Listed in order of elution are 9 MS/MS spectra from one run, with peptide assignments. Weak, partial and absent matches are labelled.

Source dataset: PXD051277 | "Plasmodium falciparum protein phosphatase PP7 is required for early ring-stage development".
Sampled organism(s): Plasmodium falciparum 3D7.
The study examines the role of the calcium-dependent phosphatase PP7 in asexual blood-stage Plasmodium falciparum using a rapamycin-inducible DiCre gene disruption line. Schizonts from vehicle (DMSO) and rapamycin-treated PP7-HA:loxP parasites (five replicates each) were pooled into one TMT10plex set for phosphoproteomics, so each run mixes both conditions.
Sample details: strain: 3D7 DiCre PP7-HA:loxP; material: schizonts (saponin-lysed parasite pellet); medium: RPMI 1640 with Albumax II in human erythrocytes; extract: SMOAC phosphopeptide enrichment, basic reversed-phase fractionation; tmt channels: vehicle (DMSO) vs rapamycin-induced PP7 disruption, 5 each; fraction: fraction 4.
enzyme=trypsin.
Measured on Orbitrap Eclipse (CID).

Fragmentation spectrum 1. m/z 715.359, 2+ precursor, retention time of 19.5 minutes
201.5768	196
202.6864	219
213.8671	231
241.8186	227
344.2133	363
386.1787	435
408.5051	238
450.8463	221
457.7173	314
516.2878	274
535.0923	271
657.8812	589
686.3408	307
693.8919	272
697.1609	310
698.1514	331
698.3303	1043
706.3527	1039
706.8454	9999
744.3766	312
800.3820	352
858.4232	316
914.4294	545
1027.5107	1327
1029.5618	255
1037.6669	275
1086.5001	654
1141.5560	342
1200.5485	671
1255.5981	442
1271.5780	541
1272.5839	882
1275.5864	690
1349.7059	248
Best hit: [+229.1629]-NNNNINNNNR, 98%
Formula: C52[13C]4H93N22[15N]O21 | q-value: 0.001 | Taxon: Plasmodium falciparum
Interpreted peaks:
- b1, 344.21
- y3-NH3, 386.18
- b4, 686.34
- parent-H2O++, 706.35
- parent-NH3++, 706.85
- y6, 744.38
- y7, 858.42
- b7, 1027.51
- y9, 1086.50
- b8, 1141.56
- b9, 1255.60

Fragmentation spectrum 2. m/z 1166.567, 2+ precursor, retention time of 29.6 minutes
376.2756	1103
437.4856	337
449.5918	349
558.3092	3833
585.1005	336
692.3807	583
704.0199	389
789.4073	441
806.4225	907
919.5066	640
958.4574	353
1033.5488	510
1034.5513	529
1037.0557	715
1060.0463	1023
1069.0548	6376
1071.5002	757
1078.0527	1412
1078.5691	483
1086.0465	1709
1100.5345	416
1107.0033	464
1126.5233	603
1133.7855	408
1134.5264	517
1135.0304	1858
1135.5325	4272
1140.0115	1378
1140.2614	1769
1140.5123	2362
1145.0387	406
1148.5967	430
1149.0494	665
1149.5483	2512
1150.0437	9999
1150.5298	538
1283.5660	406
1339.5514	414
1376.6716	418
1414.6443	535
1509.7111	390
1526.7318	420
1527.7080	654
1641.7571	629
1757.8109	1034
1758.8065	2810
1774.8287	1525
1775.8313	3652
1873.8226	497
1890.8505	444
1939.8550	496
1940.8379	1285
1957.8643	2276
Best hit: [+229.1629]-NVDGNNNNNNNINSNDK[+229.1629], 90%
Formula: C86[13C]8H152N30[15N]2O37 | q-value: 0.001 | Taxon: Plasmodium falciparum
Interpreted peaks:
- y1, 376.28
- b3, 558.31
- y4, 692.38
- y5, 806.42
- y6, 919.51
- y7, 1033.55
- y7 M+1, 1034.55
- b8, 1071.50
- y14-NH3, 1757.81
- y14, 1774.83

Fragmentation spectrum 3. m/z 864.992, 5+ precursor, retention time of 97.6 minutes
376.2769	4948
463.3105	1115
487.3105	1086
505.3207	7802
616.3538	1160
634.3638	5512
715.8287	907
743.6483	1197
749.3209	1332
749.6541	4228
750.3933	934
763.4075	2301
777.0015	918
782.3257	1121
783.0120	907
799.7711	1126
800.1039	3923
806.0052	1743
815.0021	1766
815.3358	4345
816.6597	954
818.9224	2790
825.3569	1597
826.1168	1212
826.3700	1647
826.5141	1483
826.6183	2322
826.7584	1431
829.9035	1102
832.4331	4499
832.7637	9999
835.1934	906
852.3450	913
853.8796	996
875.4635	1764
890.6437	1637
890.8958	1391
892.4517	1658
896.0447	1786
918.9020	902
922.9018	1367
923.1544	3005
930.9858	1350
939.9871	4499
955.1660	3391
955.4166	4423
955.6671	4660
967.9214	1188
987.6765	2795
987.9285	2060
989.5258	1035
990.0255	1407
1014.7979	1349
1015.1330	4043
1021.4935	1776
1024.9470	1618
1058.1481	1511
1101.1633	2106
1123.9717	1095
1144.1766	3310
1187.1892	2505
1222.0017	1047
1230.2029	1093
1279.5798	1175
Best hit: [+229.1629]-GEHT[+79.9663]FNMNMHNYNNNSEVELK[+229.1629]EEEEEEEK[+229.1629], 45%; else [+229.1629]-GEHTFNMNMHNYNNNS[+79.9663]EVELK[+229.1629]EEEEEEEK[+229.1629], 35%; else [+229.1629]-GEHTFNMNMHNY[+79.9663]NNNSEVELK[+229.1629]EEEEEEEK[+229.1629], 10%
The peaks do not settle the modification site.
Taxon: Plasmodium falciparum
Interpreted peaks (best match):
- y1, 376.28
- y2-H2O, 487.31
- y2, 505.32
- y3-H2O, 616.35
- y3, 634.36
- y4, 763.41
- b18+++, 815.00
- b18+++ M+1, 815.34
- y9++, 818.92
- y10++, 875.46
- y5, 892.45
- y11-H2O++, 930.99
- y11++, 939.99
- y12++, 989.53
- y12++ M+1, 990.03
- b21+++, 1014.80
- b21+++ M+1, 1015.13
- y6, 1021.49
- b18++, 1222.00
- y8, 1279.58

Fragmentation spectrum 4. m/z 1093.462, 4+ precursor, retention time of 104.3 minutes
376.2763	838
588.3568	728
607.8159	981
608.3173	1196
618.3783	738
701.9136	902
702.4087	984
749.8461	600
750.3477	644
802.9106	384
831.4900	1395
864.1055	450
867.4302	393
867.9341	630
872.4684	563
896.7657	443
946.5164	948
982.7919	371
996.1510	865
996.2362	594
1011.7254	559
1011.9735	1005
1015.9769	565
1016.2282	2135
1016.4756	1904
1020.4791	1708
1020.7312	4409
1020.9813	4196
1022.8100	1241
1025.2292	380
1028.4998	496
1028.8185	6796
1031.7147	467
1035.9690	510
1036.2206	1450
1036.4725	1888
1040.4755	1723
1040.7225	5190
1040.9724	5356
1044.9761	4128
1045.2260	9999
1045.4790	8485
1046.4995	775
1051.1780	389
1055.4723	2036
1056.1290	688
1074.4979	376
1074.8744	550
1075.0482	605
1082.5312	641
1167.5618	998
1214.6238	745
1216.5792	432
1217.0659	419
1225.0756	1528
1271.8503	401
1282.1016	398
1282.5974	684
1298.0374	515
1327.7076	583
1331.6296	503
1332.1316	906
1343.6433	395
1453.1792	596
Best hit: [+229.1629]-IFINNYS[+79.9663]NNDGNNNSNNSNS[+79.9663]NNNVEHYYM[+15.9949]NNK[+229.1629], 10%; else [+229.1629]-IFINNYS[+79.9663]NNDGNNNS[+79.9663]NNSNSNNNVEHYYM[+15.9949]NNK[+229.1629], 10%; else [+229.1629]-IFINNYS[+79.9663]NNDGNNNSNNS[+79.9663]NSNNNVEHYYM[+15.9949]NNK[+229.1629], 10%
The peaks do not settle the modification site.
Interpreted peaks (best match):
- y1, 376.28
- b5, 831.49
- y8, 1343.64

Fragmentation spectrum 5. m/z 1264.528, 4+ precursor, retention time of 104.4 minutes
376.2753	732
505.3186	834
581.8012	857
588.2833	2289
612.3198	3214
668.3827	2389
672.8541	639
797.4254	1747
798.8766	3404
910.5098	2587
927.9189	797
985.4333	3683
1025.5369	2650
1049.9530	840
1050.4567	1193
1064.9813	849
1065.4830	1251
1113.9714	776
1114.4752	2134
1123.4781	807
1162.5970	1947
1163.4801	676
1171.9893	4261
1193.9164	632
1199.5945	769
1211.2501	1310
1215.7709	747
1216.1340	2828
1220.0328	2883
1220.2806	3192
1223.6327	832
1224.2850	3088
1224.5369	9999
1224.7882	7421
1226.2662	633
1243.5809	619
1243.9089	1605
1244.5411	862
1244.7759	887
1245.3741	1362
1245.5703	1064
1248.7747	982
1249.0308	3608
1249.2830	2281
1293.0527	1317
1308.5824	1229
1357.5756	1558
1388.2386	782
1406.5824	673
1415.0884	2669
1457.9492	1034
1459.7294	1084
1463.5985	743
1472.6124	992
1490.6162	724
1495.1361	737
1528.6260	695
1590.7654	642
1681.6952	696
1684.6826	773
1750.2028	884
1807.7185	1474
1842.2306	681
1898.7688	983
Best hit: [+229.1629]-ENDK[+229.1629]YDEEDEEDEEDIEEDNM[+15.9949]NYMDS[+79.9663]IHDLEYEK[+229.1629], 80%; else [+229.1629]-ENDK[+229.1629]YDEEDEEDEEDIEEDNMNYM[+15.9949]DS[+79.9663]IHDLEYEK[+229.1629], 15%
The peaks do not settle the modification site.
Taxon: Plasmodium falciparum
Interpreted peaks (best match):
- y1, 376.28
- y2, 505.32
- y7++, 581.80
- b3, 588.28
- b6++, 612.32
- y3, 668.38
- y9-H3PO4++, 672.85
- y4, 797.43
- b9++, 798.88
- y5, 910.51
- b11++, 927.92
- b12++, 985.43
- y6, 1025.54
- b13++, 1049.95
- b13++ M+1, 1050.46
- y15-H3PO4++, 1064.98
- y15-H3PO4++ M+1, 1065.48
- y15++, 1113.97
- b14++, 1114.48
- y7, 1162.60
- b15-NH3++, 1163.48
- b15++, 1171.99
- b6, 1223.63
- b17++, 1293.05
- b18++, 1357.58
- b19-NH3++, 1406.58
- b19++, 1415.09
- y10-H3PO4, 1459.73
- b20-NH3++, 1463.60
- y11-H3PO4, 1590.77

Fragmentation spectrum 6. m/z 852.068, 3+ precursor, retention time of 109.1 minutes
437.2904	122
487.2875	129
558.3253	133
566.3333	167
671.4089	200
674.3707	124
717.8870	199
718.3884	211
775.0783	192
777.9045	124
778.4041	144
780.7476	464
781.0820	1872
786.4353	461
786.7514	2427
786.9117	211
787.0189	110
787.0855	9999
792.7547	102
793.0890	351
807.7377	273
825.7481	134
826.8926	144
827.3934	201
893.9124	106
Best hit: [+229.1629]-WAAIDS[+79.9663]S[+79.9663]SSEEEERVIK[+229.1629], 65%; else [+229.1629]-WAAIDS[+79.9663]SS[+79.9663]SEEEERVIK[+229.1629], 10%; else [+229.1629]-WAAIDSS[+79.9663]S[+79.9663]SEEEERVIK[+229.1629], 5%
The peaks do not settle the modification site.
Taxon: Plasmodium falciparum
Interpreted peaks (best match):
- y5++, 437.29
- b2, 487.29
- b3, 558.33
- y7++, 566.33
- b4, 671.41
- y9++, 674.37
- y10++, 717.89
- y10++ M+1, 718.39
- b5, 786.44

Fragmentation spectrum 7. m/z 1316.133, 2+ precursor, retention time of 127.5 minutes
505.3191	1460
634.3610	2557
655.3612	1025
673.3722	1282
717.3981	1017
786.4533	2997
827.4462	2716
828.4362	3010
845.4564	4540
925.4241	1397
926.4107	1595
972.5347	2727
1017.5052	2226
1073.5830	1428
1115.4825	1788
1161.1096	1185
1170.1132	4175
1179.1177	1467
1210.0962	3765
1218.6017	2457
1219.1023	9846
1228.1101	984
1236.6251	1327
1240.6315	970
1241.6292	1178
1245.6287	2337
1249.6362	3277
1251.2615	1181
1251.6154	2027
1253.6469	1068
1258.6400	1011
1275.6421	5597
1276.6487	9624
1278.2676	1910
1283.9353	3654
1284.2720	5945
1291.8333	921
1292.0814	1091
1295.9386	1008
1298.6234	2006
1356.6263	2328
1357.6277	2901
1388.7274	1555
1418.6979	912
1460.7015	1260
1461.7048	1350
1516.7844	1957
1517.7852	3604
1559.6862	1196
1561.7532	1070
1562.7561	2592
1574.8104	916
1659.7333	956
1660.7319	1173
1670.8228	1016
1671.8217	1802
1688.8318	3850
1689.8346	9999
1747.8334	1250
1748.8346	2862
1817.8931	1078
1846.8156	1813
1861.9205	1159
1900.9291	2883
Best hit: [+229.1629]-DNLTLWTSDLQGDQT[+79.9663]EEK[+229.1629], 99%
Formula: C104[13C]8H178N25[15N]2O43P | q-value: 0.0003 | Taxon: Plasmodium falciparum
Interpreted peaks:
- y2, 505.32
- y3, 634.36
- b4-H2O, 655.36
- b4, 673.37
- y4-H3PO4, 717.40
- b5, 786.45
- y5-H3PO4, 845.46
- y5-H2O, 925.42
- y5-NH3, 926.41
- b6, 972.53
- y7-H3PO4, 1017.51
- b7, 1073.58
- y7, 1115.48
- b9, 1275.64
- y9, 1356.63
- y9 M+1, 1357.63
- b10, 1388.73
- y11-H3PO4, 1460.70
- y11-H3PO4 M+1, 1461.70
- b11, 1516.78
- y12-H3PO4, 1561.75
- y12, 1659.73
- y12 M+1, 1660.73
- b13-H2O, 1670.82
- b13-H2O M+1, 1671.82
- b13, 1688.83
- y13-H3PO4, 1747.83

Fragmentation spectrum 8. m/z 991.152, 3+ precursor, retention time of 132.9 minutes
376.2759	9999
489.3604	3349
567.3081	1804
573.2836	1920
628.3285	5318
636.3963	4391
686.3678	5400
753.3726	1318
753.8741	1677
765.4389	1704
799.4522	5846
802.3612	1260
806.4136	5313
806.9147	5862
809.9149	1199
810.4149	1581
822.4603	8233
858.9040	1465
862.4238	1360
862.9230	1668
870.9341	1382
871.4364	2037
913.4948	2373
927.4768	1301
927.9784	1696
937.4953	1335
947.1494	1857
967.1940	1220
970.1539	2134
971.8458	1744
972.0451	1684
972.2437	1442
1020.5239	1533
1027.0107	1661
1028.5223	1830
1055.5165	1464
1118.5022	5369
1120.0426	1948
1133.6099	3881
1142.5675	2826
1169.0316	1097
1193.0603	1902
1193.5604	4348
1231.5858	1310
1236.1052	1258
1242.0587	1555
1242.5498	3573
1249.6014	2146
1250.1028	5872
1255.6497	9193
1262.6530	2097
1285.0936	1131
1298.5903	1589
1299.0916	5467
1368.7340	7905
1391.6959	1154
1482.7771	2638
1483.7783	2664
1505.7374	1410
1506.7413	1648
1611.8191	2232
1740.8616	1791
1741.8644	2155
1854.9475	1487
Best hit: [+229.1629]-NNDILNDNILNEELS[+79.9663]EGEM[+15.9949]IK[+229.1629], 99%
Formula: C116[13C]8H206N29[15N]2O48PS | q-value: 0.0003 | Taxon: Plasmodium falciparum
Interpreted peaks:
- y1, 376.28
- y2, 489.36
- y8-H3PO4++, 567.31
- b3, 573.28
- y3, 636.40
- b4, 686.37
- y11-H3PO4++, 753.37
- y11-H3PO4++ M+1, 753.87
- y4, 765.44
- b5, 799.45
- y11++, 802.36
- y12-H3PO4++, 809.91
- y12-H3PO4++ M+1, 810.41
- y5, 822.46
- y12++, 858.90
- b6, 913.49
- y7-H3PO4, 1020.52
- b7, 1028.52
- y7, 1118.50
- y8-H3PO4, 1133.61
- b8, 1142.57
- y8, 1231.59
- b9, 1255.65
- y9-H3PO4, 1262.65
- b10, 1368.73
- y10-H3PO4, 1391.70
- b11, 1482.78
- b11 M+1, 1483.78
- y11-H3PO4, 1505.74
- y11-H3PO4 M+1, 1506.74
- b12, 1611.82
- b13, 1740.86
- b13 M+1, 1741.86

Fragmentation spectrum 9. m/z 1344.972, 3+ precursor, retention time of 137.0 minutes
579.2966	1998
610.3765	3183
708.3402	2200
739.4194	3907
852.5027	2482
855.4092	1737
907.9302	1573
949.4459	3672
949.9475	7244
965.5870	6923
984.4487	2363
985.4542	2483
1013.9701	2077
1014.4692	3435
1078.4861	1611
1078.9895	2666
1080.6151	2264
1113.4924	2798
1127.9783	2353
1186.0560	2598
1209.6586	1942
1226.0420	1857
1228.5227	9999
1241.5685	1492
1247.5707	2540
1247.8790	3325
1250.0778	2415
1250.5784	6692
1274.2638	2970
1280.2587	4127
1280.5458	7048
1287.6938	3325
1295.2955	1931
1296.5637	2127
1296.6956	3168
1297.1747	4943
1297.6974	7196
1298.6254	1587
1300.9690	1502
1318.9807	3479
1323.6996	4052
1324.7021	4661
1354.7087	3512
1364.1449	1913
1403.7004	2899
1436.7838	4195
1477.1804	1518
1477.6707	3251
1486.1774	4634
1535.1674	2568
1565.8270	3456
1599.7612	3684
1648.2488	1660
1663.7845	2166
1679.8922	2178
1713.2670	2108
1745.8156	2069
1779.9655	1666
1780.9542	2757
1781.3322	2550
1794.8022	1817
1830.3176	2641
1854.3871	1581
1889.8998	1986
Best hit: [+229.1629]-GYEEFEEDDK[+229.1629]NT[+79.9663]EETLEINEDLIEYAK[+229.1629], 99%
Formula: C165[13C]12H270N34[15N]3O67P | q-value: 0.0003 | Taxon: Plasmodium falciparum
Interpreted peaks:
- b3, 579.30
- y3, 610.38
- b4, 708.34
- y4, 739.42
- y5, 852.50
- b5, 855.41
- b11++, 907.93
- b12-H3PO4++, 949.45
- b12-H3PO4++ M+1, 949.95
- y6, 965.59
- b6, 984.45
- b6 M+1, 985.45
- b13-H3PO4++, 1013.97
- b13-H3PO4++ M+1, 1014.47
- b14-H3PO4++, 1078.49
- b14-H3PO4++ M+1, 1078.99
- y7, 1080.62
- b7, 1113.49
- y8, 1209.66
- b8, 1228.52
- b17-H3PO4++, 1250.08
- b17-H3PO4++ M+1, 1250.58
- y18-H3PO4++, 1296.70
- y9, 1323.70
- y9 M+1, 1324.70
- y10, 1436.78
- y11, 1565.83
- y13, 1779.97
- y13 M+1, 1780.95